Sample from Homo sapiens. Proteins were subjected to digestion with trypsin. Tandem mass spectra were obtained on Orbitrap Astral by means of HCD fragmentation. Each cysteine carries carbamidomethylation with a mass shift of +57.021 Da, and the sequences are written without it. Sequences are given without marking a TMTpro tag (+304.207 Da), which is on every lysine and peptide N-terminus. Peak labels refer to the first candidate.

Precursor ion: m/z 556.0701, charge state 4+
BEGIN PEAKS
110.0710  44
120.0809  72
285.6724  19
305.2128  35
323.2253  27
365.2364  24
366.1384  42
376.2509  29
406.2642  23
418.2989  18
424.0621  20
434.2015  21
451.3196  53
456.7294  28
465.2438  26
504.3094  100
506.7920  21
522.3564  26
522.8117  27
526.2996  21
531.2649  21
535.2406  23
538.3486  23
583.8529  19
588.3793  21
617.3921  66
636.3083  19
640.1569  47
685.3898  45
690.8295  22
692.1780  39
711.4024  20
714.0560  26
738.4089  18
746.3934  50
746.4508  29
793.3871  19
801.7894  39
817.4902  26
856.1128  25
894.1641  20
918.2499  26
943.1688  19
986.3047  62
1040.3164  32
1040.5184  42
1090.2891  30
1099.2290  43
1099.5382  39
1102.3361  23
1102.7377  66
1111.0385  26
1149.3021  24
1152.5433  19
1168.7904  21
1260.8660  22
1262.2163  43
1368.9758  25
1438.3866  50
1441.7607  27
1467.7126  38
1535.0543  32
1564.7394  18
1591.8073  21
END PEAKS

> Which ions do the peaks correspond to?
{"y1+ +K": 451.3196, "y2+ +H": 588.3793, "y4+ +SA": 746.4508, "y5+ +A": 817.4902, "y7++ +NL": 522.8117, "y11++": 746.3934, "b1+ +A": 376.2509, "b2+ +Q": 504.3094, "b3+ +I": 617.3921, "Imm-H": 110.0710, "Imm-F": 120.0809, "intact tag": 305.2128}

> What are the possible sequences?
AQIINDAFNLASAHK
Certainty: confident, 99%
Not ruled out: none found

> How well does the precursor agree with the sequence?
Calculation gives m/z 556.0701, hence an error of 0.0 ppm.

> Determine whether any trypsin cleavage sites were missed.
Zero.

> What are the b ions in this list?
b1, b2 and b3.